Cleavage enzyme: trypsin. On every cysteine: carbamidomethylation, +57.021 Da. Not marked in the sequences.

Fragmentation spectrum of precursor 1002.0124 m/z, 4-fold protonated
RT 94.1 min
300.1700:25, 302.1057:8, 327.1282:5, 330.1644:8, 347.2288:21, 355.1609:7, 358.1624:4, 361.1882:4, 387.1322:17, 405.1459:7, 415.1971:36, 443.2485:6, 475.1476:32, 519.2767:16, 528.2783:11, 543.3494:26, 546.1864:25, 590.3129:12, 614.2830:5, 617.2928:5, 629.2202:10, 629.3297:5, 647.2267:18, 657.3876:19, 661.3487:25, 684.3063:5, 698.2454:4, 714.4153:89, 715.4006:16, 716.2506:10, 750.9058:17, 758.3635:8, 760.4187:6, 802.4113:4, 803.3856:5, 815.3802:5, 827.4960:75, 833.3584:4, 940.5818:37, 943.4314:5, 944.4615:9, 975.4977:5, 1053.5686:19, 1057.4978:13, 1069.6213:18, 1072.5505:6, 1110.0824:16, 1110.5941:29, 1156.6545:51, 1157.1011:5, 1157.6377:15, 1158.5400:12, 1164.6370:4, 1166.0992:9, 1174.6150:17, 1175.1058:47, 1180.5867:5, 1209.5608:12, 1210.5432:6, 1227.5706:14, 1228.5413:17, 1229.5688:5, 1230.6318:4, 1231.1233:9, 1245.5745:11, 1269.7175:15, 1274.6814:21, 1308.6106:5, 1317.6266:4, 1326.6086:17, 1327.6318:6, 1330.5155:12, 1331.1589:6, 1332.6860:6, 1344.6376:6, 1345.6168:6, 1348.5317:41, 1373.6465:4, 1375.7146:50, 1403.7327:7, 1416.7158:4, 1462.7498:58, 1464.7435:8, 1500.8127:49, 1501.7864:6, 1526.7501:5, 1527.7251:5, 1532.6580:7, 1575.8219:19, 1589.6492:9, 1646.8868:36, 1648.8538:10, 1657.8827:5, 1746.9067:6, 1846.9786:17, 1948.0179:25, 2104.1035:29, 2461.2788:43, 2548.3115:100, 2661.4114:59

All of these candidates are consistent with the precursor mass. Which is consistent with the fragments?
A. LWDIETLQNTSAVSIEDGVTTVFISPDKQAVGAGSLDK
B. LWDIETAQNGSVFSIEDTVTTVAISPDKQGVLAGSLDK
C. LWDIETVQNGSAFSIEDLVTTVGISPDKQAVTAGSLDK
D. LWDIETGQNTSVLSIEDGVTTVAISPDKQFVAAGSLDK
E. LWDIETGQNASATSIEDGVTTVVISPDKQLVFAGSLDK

(D)
Matches (b and y ions) = 6 for A, 7 for B, 7 for C, 27 for D and 9 for E.

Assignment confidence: confident, 99%
Identified fragments:
b2 300.1700
internal SIE 330.1644
internal DIE 358.1624
b3 415.1971
internal LSIE 443.2485
y5 519.2767
b4 528.2783
y6 590.3129
y7 661.3487
b6 758.3635
y8 760.4187
b7 815.3802
b9 1057.4978
y22++ 1110.0824
b10 1158.5400
y23-NH3++ 1166.0992
y23++ 1174.6150
b11-H2O 1227.5706
b11-NH3 1228.5413
y24++ 1231.1233
b11 1245.5745
y25++ 1274.6814
b12-H2O 1326.6086
b12-NH3 1327.6318
b12 1344.6376
y13 1375.7146
y14 1462.7498
b14-H2O 1526.7501
b14-NH3 1527.7251
y15 1575.8219
y16 1646.8868
y18 1846.9786
y19 1948.0179
y21 2104.1035
y24 2461.2788
y25 2548.3115
y26 2661.4114